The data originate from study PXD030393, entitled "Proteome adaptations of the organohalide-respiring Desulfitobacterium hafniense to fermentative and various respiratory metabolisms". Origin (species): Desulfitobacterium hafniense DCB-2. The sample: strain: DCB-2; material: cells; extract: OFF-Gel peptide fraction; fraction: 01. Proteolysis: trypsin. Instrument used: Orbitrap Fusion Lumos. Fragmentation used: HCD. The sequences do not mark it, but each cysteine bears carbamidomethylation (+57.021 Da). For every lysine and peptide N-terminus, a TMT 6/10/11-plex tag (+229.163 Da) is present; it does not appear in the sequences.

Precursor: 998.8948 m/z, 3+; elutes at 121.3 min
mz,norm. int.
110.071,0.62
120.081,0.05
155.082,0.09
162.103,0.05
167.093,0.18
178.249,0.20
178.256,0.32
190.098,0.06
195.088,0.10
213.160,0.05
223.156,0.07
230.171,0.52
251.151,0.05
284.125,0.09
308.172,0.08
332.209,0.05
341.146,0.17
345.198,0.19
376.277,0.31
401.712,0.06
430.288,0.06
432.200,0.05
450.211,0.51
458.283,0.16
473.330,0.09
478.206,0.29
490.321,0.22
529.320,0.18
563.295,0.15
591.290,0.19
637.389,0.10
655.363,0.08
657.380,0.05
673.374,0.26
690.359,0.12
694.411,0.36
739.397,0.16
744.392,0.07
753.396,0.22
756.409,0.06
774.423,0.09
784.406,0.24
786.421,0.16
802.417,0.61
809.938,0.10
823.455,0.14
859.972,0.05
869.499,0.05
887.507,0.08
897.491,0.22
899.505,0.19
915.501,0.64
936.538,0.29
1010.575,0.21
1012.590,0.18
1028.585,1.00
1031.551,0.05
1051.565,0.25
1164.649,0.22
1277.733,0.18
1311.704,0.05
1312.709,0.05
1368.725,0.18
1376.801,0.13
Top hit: none found